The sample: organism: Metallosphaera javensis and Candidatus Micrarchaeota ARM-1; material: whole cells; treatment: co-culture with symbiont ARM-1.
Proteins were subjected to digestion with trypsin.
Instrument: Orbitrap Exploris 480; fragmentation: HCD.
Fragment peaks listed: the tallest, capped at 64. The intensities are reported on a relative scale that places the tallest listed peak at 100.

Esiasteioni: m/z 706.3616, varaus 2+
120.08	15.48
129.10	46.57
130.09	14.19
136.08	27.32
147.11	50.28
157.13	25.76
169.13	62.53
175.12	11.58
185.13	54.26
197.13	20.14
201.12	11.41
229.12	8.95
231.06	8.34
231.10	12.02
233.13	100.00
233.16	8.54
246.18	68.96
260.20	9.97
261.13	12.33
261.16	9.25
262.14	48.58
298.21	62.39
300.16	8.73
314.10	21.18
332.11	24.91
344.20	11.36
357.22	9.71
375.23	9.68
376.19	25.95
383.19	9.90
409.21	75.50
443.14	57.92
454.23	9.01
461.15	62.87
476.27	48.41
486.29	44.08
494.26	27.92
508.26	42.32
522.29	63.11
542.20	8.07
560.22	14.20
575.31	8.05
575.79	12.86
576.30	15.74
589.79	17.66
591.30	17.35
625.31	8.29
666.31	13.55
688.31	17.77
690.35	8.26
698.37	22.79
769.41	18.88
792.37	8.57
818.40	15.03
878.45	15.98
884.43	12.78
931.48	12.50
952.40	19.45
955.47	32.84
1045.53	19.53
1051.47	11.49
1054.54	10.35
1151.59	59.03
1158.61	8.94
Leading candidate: M[+15.9949]IPVADAPDPELK (99%)
Chemical formula: C62H102N14O21S | Precursor mass error: +1.5 ppm | Order taken from the database: M1-I2, P8-D9, P10-E11
Peaks accounted for:
129.10,y1-H2O+
130.09,y1-NH3+
147.11,y1+
197.13,b2-CH4SO+
233.13,a2+
260.20,y2+
261.13,b2+
383.19,internal-PVAD
454.23,internal-PVADA
486.29,y4+
576.30,y11++
625.31,b6-H2O+
698.37,y6+
769.41,y7+
884.43,y8+
955.47,y9+
1054.54,y10+
1151.59,y11+